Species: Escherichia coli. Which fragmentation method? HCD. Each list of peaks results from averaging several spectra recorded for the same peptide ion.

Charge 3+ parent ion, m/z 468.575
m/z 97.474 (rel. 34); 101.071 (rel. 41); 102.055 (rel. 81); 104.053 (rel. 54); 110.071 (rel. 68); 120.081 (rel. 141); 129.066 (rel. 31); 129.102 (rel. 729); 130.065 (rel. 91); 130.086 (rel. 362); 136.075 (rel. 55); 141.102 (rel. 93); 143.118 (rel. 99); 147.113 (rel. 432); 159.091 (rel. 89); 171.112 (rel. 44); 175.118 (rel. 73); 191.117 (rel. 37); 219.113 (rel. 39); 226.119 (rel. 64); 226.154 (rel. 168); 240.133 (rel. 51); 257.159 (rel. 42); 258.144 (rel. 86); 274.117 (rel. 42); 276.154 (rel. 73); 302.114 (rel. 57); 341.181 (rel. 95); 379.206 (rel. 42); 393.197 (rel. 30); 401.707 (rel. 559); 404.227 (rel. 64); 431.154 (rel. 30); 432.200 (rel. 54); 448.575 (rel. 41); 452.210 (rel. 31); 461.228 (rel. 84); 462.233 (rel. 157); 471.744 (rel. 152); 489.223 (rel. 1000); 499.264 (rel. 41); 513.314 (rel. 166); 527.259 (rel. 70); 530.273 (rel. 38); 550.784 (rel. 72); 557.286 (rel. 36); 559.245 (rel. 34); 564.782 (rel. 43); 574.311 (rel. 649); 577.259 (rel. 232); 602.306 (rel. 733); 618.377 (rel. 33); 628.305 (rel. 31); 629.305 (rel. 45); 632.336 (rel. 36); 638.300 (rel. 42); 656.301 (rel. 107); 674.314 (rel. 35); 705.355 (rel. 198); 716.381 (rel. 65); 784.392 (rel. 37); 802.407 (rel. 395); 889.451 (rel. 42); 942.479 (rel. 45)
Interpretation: RMSGGLPKDWEK
ID confidence: 0.99
PTMs: none
Formula: C61H98N18O18S
Share of listed intensity explained: 81%
Bonds covered: 8 of 11
Source protein: Transketolase 2 (tktB, P33570)
Location: 327-338
Protein's organism: Escherichia coli
Order not shown by the fragments: R1-G4
Fragment matches: 147.113 y_1, 276.154 y_2, 462.233 y_3, 577.259 y_4, 705.355 y_5, 802.407 y_6, 401.707 y_6 2+, 432.200 b_4, 489.223 b_5, 602.306 b_6, 942.479 b_9, 471.744 b_9 2+, 564.782 b_10 2+, 629.305 b_11 2+, 129.102 y_1-H2O, 130.086 y_1-NH3, 258.144 y_2-H2O, 559.245 y_4-H2O, 784.392 y_6-H2O, 393.197 y_6-NH3 2+, 341.181 b_7-H2O 2+, 461.228 a_5, 574.311 a_6, 143.118 int. GL-CO, 171.112 int. GL, 226.154 int. PK, 274.117 int. DW-CO, 302.114 int. DW, 431.154 int. DWE, 527.259 int. PKDW, 656.301 int. PKDWE, 102.055 immonium E, 104.053 immonium M, 159.091 immonium W